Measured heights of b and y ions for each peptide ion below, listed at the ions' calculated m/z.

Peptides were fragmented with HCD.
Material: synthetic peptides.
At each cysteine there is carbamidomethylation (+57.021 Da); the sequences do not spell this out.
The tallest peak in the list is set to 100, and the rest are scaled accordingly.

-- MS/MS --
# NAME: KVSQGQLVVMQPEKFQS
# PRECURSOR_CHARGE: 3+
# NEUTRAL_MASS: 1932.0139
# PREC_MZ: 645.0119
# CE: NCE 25
Mass  rel. int. [%]  Ion
106.050  7.0  y1
228.171  2.0  b2
234.108  4.0  y2
314.674  3.0  b6²⁺
368.187  26.0  y6²⁺
371.216  12.0  b7²⁺
381.177  2.0  y3
420.751  21.0  b8²⁺
432.217  2.0  y7²⁺
443.261  2.0  b4
470.285  20.0  b9²⁺
497.737  5.0  y8²⁺
509.272  5.0  y4
535.805  7.0  b10²⁺
599.834  6.0  b11²⁺
628.341  10.0  b6
638.314  3.0  y5
735.367  100.0  y6
741.425  22.0  b7
776.929  2.0  b14²⁺
840.494  44.0  b8
850.464  13.0  b15²⁺
863.426  8.0  y7
902.967  2.0  y16²⁺
914.493  8.0  b16²⁺
939.562  46.0  b9
994.466  12.0  y8
1070.603  11.0  b10
1093.535  5.0  y9
1198.661  8.0  b11

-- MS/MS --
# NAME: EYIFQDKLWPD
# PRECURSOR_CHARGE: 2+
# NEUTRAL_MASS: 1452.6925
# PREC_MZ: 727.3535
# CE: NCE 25
Mass  rel. int. [%]  Ion
231.098  100.0  y2
293.113  19.0  b2
406.197  6.0  b3
417.177  6.0  y3
524.759  2.0  y8²⁺
612.308  2.0  b9²⁺
658.356  1.0  y5
660.835  2.0  b10²⁺
773.383  4.0  y6
796.351  1.0  b6
901.441  5.0  y7
924.446  1.0  b7
1037.530  11.0  b8
1048.510  12.0  y8
1161.594  5.0  y9
1223.609  31.0  b9

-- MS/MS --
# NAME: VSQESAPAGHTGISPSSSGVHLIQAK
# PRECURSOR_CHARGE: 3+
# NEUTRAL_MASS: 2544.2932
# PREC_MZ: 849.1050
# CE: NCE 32
Mass  rel. int. [%]  Ion
147.113  7.0  y1
187.108  11.0  b2
218.150  13.0  y2
315.166  6.0  b3
346.208  23.0  y3
355.221  10.0  y6²⁺
433.266  2.0  y8²⁺
444.209  12.0  b4
459.293  29.0  y4
476.782  3.0  y9²⁺
531.241  2.0  b5
563.814  2.0  y11²⁺
572.377  20.0  y5
602.278  5.0  b6
612.341  25.0  y12²⁺
655.857  14.0  y13²⁺
709.436  36.0  y6
740.910  2.0  y15²⁺
791.433  5.0  y16²⁺
859.963  9.0  y17²⁺
865.525  11.0  y8
888.474  13.0  y18²⁺
923.992  7.0  y19²⁺
952.557  13.0  y9
964.448  5.0  b10
972.518  100.0  y20²⁺
987.469  3.0  b21²⁺
1008.037  29.0  y21²⁺
1039.589  13.0  y10
1051.553  42.0  y22²⁺
1065.496  2.0  b11
1116.074  29.0  y23²⁺
1122.517  3.0  b12
1126.621  13.0  y11
1164.583  5.0  b24²⁺
1223.674  59.0  y12
1235.601  8.0  b13
1310.706  41.0  y13
1322.634  4.0  b14
1423.790  4.0  y14
1480.812  22.0  y15
1581.859  19.0  y16
1718.918  2.0  y17
1836.872  2.0  b20

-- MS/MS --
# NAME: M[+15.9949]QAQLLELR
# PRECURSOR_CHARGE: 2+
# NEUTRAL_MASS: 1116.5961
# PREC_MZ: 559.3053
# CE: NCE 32
Mass  rel. int. [%]  Ion
175.119  22.0  y1
276.101  47.0  b2
288.203  38.0  y2
347.138  33.0  b3
417.246  31.0  y3
475.197  9.0  b4
530.330  49.0  y4
588.281  4.0  b5
643.414  46.0  y5
701.365  1.0  b6
771.472  61.0  y6
842.509  100.0  y7
970.568  10.0  y8